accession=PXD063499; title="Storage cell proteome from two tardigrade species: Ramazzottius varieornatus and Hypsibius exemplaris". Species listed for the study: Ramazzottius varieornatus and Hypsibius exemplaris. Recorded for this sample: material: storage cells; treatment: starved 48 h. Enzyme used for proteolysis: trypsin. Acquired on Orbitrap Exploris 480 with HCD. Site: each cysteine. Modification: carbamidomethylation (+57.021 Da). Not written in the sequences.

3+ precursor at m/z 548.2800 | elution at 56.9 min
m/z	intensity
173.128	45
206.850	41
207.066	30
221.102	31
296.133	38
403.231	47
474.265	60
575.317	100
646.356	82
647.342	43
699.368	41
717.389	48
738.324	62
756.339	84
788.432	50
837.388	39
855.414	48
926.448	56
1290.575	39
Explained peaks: 296.13 (b3) | 403.23 (y4) | 474.27 (y5) | 575.32 (y6) | 646.36 (y7) | 699.37 (y8-H2O) | 717.39 (y8) | 738.32 (b7-H2O) | 756.34 (b7) | 788.43 (y9) | 837.39 (b8-H2O) | 855.41 (b8) | 926.45 (b9)
Candidates, best first: {"ASHMLDTVAAATAAQGK": "very strong, 99%"}
Chemical formula: C68H115N21O24S
Calculated monoisotopic mass: 1641.8145 Da
Protein's organism: Ramazzottius varieornatus
Order taken from the database: A1-H3, M4-T7, A14-K17